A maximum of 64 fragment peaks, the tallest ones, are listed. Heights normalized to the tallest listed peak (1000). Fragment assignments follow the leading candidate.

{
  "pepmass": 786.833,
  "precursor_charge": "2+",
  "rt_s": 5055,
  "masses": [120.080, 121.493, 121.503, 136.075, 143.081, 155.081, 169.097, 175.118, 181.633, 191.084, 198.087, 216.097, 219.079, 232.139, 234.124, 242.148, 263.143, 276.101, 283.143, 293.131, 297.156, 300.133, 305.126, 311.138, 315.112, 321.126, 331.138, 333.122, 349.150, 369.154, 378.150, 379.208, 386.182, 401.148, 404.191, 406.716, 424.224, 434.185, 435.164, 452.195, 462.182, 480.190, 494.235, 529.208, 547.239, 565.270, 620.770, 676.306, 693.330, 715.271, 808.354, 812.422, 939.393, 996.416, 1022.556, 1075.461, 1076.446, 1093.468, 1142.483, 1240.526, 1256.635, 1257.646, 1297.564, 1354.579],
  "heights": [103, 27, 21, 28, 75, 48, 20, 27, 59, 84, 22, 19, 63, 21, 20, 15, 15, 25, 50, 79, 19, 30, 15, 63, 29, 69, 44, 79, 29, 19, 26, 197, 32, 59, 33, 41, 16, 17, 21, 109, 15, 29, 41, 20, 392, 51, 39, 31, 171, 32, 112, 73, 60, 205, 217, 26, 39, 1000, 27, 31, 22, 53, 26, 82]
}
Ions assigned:
175.12 y1 +R
232.14 y2 +G
379.21 y3 +F
494.24 y4 +D
565.27 y5 +A
693.33 y6 +Q
808.35 y7 +D
939.39 y8 +M
996.42 y9 +G
1093.47 y10 +P
547.24 y10++
1240.53 y11 +F
620.77 y11++
1297.56 y12 +G
1354.58 y13 +G
219.08 b2 +SM
276.10 b3 +G
333.12 b4 +G
480.19 b5 +F
676.31 y6-NH3
1075.46 y10-H2O
1076.45 y10-NH3
315.11 b4-H2O
462.18 b5-H2O
191.08 a2
305.13 a4
452.20 a5
155.08 int PG
401.15 int PGMD
529.21 int PGMDQ
120.08 F immonium
Sequence: SMGGFPGMDQADFGR (99%)
Theoretical neutral mass: 1571.6497 Da | Share of listed intensity explained: 71% | Neutral mass: 1571.651 Da | Cleavage: one end was not made by the enzyme

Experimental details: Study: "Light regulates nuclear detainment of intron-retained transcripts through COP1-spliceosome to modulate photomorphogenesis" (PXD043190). Species: Arabidopsis thaliana. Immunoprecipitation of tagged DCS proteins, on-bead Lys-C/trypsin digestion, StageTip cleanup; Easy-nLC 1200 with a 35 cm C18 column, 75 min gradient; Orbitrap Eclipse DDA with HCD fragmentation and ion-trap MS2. Experimental condition: genotype: DCS2 overexpression (YFP tag); treatment: immunoprecipitation bait DCS2 (YFP tag). Peptides were produced with trypsin as the protease. The technique used to fragment the peptides was HCD.